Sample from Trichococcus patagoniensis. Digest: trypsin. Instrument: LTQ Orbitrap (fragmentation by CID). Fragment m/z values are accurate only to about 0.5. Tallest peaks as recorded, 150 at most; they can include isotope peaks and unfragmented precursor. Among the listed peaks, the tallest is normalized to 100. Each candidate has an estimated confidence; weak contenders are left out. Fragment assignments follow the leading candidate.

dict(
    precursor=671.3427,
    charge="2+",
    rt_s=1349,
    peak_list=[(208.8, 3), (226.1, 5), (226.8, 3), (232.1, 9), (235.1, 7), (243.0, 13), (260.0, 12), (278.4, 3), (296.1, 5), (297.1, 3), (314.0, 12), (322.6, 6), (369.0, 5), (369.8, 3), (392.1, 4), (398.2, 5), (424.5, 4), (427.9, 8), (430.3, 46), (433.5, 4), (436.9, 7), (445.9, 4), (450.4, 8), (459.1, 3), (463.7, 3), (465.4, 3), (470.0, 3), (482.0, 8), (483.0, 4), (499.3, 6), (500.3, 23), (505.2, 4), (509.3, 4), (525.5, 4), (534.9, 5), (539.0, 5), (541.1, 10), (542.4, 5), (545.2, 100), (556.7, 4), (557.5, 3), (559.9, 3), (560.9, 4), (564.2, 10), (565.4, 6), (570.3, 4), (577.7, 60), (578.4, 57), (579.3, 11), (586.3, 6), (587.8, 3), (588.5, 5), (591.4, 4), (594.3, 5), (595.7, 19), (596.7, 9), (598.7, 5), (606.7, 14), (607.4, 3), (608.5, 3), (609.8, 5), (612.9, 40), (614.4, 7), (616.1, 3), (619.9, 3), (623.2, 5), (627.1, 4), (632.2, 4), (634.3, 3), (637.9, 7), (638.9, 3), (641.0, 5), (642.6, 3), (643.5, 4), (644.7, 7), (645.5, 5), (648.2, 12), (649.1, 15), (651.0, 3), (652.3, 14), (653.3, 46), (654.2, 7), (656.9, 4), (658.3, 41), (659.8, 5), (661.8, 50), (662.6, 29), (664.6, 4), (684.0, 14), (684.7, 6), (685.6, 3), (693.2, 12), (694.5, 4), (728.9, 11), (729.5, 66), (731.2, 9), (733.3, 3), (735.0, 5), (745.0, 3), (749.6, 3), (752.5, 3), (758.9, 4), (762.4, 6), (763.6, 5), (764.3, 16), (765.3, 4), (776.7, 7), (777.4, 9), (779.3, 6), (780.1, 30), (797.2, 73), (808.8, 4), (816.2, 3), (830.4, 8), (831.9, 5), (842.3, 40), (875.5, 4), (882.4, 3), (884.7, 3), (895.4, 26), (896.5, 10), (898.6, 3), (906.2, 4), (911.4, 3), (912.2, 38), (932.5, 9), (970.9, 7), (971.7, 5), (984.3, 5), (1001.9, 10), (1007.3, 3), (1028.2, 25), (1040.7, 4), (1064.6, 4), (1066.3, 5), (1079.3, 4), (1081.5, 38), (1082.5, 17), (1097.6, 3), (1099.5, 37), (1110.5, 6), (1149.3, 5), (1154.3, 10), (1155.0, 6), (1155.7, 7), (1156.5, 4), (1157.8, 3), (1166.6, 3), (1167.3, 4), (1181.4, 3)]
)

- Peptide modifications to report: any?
  No, there is none to report.

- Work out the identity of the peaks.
  y(2) +GR: 232.1
y(4) +PT: 430.3
y(5) +D: 545.2
y(6) +I: 658.3
y(7) +A: 729.5
y(8) +I: 842.3
y(10) +GE: 1028.2
y(11) +A: 1099.5
b(2) +NQ: 243.0
b(3) +A: 314.0
b(5) +GE: 500.3
b(8) +IAI: 797.2
b(9) +D: 912.2
b(11) +PT: 1110.5
b(12) +G: 1167.3
b(3)-H2O: 296.1
b(8)-H2O: 779.3
b(9)-NH3: 895.4
b(9)-NH3 iso1: 896.5

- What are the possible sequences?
  #1 NQAGEIAIDPTGR, probability 99%

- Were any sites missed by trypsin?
  None present.

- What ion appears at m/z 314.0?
  That peak, m/z 314.0, is b(3): the first 3 residues (NQA), charge 1+.

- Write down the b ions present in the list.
  b2, b3, b5, b8, b9, b11 and b12.